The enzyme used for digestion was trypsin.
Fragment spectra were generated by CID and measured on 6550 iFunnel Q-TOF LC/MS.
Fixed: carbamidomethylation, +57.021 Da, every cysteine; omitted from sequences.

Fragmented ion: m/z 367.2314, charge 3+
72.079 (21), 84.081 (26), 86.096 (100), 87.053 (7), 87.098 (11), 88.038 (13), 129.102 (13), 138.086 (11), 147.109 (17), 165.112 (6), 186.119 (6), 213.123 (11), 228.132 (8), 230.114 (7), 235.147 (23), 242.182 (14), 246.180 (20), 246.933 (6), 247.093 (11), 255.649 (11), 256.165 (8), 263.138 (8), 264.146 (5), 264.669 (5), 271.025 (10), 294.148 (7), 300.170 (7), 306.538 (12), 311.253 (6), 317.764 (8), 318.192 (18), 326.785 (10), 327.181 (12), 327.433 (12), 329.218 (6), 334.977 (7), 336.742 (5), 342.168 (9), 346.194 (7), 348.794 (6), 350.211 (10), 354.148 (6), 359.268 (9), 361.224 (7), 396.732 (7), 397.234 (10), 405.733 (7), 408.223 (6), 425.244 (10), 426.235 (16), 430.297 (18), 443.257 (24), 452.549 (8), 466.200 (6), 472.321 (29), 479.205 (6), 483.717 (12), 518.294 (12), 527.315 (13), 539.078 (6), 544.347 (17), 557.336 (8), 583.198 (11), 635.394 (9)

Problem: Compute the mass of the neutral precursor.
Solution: 1098.672 Da. Working: subtract the proton mass 1.00728 from the m/z, then multiply by 3.

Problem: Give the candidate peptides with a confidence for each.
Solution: KISNLNAIVK (99%)

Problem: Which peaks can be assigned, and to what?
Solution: y(2) (246.180), y(3) (359.268), y(4) (430.297), y(5) (544.347), b(2) (242.182), b(3) (329.218), b(3)^2+ (165.112), b(4) (443.257), y(1)-18 (129.102), y(5)-17 (527.315), b(4)-18 (425.244), b(4)-17 (426.235), b(6)-17^2+ (327.181), precursor-18^3+ (361.224), immonium V (72.079), immonium K-17 (84.081), immonium L/I (86.096), immonium L/I M+1 (87.098)

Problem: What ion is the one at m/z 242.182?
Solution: Identity of m/z 242.182: b(2) - the first 2 residues (KI), charge 1+.